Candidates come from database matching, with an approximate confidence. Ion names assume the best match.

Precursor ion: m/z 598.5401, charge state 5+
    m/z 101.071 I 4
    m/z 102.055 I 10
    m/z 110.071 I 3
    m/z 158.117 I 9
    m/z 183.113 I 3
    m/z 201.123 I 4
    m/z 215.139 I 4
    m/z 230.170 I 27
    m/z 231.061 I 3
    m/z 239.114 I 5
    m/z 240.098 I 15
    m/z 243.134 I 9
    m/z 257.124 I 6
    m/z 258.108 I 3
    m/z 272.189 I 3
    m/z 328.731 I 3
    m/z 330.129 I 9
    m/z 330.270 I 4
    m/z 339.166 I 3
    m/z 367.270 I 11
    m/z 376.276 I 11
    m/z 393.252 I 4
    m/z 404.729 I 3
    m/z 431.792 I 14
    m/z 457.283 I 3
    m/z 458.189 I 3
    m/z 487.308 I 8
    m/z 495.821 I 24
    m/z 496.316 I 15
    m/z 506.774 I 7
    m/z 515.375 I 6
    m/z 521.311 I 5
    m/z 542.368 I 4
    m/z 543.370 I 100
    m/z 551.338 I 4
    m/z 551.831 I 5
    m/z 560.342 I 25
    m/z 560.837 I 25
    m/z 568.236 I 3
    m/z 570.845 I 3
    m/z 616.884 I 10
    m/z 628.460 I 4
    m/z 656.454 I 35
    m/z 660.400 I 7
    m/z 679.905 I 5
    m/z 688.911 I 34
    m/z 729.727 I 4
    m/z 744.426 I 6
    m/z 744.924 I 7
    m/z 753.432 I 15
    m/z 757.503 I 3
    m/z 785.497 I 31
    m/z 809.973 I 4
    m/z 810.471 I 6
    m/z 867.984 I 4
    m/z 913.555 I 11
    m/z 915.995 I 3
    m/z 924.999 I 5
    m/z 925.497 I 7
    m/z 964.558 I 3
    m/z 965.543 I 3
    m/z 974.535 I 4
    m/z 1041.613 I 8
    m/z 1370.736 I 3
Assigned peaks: 543.370 b2; 656.454 b3; 688.911 y8++; 785.497 b4; 230.170 intact tag; 560.342 y5++; 495.821 y4++; 240.098 int EQ-H2O; 753.432 y9++; 431.792 y3++; 367.270 y2++; 913.555 b5; 376.276 y1; 616.884 y6++; 102.055 Imm-E; 243.134 int LE; 330.129 int VDD; 487.308 y4-NH3++; 1041.613 b6; 660.400 y7++; 925.497 y12++ 13C; 744.924 y9-NH3++; 257.124 int QQ; 744.426 y9-H2O++; 515.375 a2; 810.471 y10++ 13C; 521.311 b6++; 924.999 y12++; 551.831 y5-NH3++; 679.905 y8-H2O++; 974.535 y13++; 551.338 y5-H2O++; 628.460 a3; 393.252 b4++; 215.139 int LE-CO; 201.123 int SL; 809.973 y10++; 101.071 Imm-Q; 183.113 int SL-H2O; 328.731 b3++; 570.845 b7++; 258.108 int EQ; 1370.736 b9; 757.503 a4; 458.189 int QVDD; 915.995 y12-H2O++; 231.061 int DD; 272.189 b2++; 457.283 b5++
Sequence: (tmt)-IK(lac)LEQQVDDLEGSLEQEK(tmt)K(tmt) (fair)

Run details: Taxonomy: Mus musculus. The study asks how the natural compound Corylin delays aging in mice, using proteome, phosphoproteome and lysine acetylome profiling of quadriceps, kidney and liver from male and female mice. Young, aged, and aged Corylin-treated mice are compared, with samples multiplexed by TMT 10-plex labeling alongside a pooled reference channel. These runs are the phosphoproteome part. Sample conditions: strain: C57BL/6J; material: quadriceps muscle; extract: TiO2 phosphopeptide enrichment (acetyl-lysine flow-through); sex: male; mixed groups: young, aged, aged + Corylin, pooled reference. Cleaved with trypsin. Acquisition was done on Orbitrap Fusion Lumos.